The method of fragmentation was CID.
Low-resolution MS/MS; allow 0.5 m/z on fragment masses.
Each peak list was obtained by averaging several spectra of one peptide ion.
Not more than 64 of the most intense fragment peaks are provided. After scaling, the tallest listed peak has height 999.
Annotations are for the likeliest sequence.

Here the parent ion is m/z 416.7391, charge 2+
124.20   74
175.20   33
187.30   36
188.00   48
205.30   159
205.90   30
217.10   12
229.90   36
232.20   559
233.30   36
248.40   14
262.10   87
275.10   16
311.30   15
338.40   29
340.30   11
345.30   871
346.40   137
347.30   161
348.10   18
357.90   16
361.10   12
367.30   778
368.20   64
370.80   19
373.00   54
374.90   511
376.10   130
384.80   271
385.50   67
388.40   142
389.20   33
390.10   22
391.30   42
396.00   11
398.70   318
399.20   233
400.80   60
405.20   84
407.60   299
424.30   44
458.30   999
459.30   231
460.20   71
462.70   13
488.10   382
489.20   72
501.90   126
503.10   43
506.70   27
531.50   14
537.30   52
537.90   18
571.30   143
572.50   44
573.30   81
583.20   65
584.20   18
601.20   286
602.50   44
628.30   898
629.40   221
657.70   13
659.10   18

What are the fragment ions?
458.30	y4
628.30	y6
345.30	y3
232.20	y2
374.90	b4
488.10	b5
407.60	p-H2O²⁺
601.20	b6
459.30	y4 M+1
629.40	y6 M+1
571.30	y5
388.40	y7²⁺
262.10	b3
573.30	a6
489.20	b5 M+1
583.20	b6-H2O
175.20	y1
584.20	b6-H2O M+1

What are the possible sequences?
GM(ox)GLILGR
Estimated probability: 99%

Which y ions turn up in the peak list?
y1, y2, y3, y4, y5, y6 and y7.

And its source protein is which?
Fructose-bisphosphate aldolase class 1 (fbaB, P0A991), residues 314 to 321.

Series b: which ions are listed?
b3, b4, b5 and b6.